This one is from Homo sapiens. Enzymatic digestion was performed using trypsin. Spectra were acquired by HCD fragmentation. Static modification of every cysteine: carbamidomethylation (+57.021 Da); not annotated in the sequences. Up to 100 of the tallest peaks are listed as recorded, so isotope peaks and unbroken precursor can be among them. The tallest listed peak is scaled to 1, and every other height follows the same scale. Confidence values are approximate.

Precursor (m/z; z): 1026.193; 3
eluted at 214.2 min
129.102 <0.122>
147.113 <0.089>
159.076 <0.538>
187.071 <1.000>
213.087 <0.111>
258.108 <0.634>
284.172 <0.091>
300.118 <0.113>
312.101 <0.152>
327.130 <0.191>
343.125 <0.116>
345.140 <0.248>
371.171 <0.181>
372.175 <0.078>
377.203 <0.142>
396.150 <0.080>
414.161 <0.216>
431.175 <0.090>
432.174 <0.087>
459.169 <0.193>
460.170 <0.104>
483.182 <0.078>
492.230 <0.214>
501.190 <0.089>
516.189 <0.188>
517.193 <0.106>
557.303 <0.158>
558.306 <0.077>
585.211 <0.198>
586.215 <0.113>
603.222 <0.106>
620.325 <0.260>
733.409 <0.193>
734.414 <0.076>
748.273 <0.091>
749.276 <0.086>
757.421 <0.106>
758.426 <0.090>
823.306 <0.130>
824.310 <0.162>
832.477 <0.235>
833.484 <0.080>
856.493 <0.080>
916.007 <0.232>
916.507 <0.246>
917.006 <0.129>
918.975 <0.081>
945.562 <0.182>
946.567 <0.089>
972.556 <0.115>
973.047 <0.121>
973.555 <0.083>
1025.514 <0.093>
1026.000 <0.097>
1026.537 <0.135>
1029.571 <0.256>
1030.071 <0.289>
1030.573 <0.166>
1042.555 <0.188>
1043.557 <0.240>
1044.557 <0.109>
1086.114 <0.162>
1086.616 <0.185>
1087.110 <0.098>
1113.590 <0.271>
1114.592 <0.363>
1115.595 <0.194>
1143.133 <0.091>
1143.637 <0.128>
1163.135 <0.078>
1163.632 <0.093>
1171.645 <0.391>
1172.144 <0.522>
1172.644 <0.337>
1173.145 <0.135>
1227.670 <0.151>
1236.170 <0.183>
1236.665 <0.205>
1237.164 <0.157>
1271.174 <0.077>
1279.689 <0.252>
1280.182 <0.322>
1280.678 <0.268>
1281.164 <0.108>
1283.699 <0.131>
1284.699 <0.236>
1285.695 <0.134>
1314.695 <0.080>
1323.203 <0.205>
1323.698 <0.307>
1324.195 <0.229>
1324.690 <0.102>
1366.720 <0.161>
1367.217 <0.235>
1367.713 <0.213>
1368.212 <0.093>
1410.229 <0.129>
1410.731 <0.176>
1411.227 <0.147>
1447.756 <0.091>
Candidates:
#1 DAASSSSEGNLNLGSLEEKEIIVIKDTEK	confident
Formula: C129H218N34O52; Organism: Homo sapiens; Order not fixed by the main ion series: D1-A2, G14-I21, T27-E28
Interpreted peaks: y1 = 147.113 | y3 = 377.203 | y4 = 492.230 | y5 = 620.325 | y6 = 733.409 | y7 = 832.477 | y8 = 945.562 | y16(2+) = 916.007 | y17(2+) = 972.556 | y18(2+) = 1029.571 | y19(2+) = 1086.114 | y20(2+) = 1143.133 | y21(2+) = 1171.645 | y22(2+) = 1236.170 | y23(2+) = 1279.689 | y24(2+) = 1323.203 | y25(2+) = 1366.720 | y26(2+) = 1410.229 | b2 = 187.071 | b3 = 258.108 | b4 = 345.140 | y1-H2O = 129.102 | y21-NH3(2+) = 1163.135 | y23-NH3(2+) = 1271.174 | y24-NH3(2+) = 1314.695 | b4-H2O = 327.130 | b5-H2O = 414.161 | b6-H2O = 501.190 | a2 = 159.076 | int. LEE = 372.175 | y6 isotope = 734.414 | y7 isotope = 833.484 | y16(2+) isotope = 916.507 | y16(2+) 2nd isotope = 917.006 | y8 isotope = 946.567 | y18(2+) isotope = 1030.071 | y18(2+) 2nd isotope = 1030.573 | y19(2+) isotope = 1086.616 | y19(2+) 2nd isotope = 1087.110 | y20(2+) isotope = 1143.637 | y21-NH3(2+) isotope = 1163.632 | y21(2+) isotope = 1172.144 | y21(2+) 2nd isotope = 1172.644 | y21(2+) 3rd isotope = 1173.145 | y22(2+) isotope = 1236.665 | y22(2+) 2nd isotope = 1237.164 | y23(2+) isotope = 1280.182 | y23(2+) 2nd isotope = 1280.678 | y24(2+) isotope = 1323.698 | y24(2+) 2nd isotope = 1324.195 | y24(2+) 3rd isotope = 1324.690 | y25(2+) isotope = 1367.217 | y25(2+) 2nd isotope = 1367.713 | y25(2+) 3rd isotope = 1368.212 | y26(2+) isotope = 1410.731 | y26(2+) 2nd isotope = 1411.227